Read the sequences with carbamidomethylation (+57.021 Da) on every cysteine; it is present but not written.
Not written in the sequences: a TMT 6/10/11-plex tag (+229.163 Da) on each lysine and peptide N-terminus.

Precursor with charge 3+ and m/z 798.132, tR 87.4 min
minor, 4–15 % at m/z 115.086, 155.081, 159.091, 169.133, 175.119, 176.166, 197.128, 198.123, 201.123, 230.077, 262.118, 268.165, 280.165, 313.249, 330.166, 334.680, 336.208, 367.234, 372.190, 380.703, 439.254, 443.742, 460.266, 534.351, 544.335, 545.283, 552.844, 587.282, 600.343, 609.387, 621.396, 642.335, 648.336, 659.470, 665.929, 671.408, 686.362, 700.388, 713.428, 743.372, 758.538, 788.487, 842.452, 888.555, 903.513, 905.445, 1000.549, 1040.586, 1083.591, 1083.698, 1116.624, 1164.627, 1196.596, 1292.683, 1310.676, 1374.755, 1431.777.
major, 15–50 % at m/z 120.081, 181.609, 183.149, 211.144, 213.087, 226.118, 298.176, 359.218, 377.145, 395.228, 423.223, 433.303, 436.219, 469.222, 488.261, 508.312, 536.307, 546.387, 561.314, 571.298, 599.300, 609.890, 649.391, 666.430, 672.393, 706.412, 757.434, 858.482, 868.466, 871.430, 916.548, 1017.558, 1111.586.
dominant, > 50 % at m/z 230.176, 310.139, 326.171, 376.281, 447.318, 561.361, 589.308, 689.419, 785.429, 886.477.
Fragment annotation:
376.281 y1 +K
433.303 y2 +G
546.387 y3 +L
659.470 y4 +L
758.538 y5 +V
1083.698 y8 +PLD
367.234 b1 +H
743.372 b4 +FDN
372.190 b4++
871.430 b5 +Q
436.219 b5++
1196.596 b8 +PID
1000.549 b16-NH3++
120.081 imm(F)
Sequences that fit:
  HFDNQPIDLPLDVLLGK, probable, 90%
Calculated monoisotopic mass: 2391.3568 Da
Share of listed intensity explained: 15%
Backbone bonds with an ion: 10 of 16
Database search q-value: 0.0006
Protein's organism: Escherichia coli
Observed mass: 2391.374 Da
Residues the ladder does not order: F2-N4, P6-D8, P10-D12

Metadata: Organism of origin: Escherichia coli. Experimental condition: strain: DH5-alpha; material: cell lysate digest; medium: LB broth. The protease here was trypsin. The spectra come from Orbitrap Fusion, and fragmentation was by HCD.